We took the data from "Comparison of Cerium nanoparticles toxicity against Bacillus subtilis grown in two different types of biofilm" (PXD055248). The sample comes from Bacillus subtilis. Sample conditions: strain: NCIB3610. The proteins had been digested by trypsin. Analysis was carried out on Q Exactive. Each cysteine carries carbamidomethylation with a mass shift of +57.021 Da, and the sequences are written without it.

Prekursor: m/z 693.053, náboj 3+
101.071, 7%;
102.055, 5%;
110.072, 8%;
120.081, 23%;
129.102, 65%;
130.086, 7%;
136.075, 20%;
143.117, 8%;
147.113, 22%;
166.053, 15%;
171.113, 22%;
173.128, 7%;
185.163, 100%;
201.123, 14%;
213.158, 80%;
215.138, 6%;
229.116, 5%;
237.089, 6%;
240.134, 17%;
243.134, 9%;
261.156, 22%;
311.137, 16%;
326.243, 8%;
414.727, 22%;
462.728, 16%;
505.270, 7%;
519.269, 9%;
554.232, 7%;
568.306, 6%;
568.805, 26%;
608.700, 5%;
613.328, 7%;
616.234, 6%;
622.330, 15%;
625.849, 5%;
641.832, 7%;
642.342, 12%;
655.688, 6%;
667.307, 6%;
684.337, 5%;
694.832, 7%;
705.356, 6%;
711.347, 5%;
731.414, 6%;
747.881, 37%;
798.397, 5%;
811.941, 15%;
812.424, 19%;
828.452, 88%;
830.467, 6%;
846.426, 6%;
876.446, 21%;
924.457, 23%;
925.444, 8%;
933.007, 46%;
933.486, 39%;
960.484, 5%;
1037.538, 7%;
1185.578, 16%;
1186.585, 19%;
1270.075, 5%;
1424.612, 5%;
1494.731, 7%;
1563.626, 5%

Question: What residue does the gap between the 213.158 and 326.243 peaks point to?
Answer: The match is leucine or isoleucine (L/I): gap 113.085, residue mass 113.084.

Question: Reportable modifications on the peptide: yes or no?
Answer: No reportable modification.

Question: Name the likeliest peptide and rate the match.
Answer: LVIEKPFGHDLPSAQALNK [0.99]

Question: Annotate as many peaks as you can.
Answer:
Q immonium: 101.07
E immonium: 102.06
H immonium: 110.07
F immonium: 120.08
y1-H2O: 129.10
y1-NH3: 130.09
y1: 147.11
a2: 185.16
internal-DL-CO: 201.12
b2: 213.16
internal-IE-CO: 215.14
internal-DL: 229.12
internal-IE: 243.13
y2: 261.16
b3: 326.24
y8 2+: 414.73
internal-PFGHD: 554.23
internal-PSAQAL: 568.31
b10 2+: 568.81
y17 3+: 622.33
y7: 731.41
y14 2+: 747.88
y15 2+: 811.94
y8: 828.45
y16 2+: 876.45
y17 2+: 933.01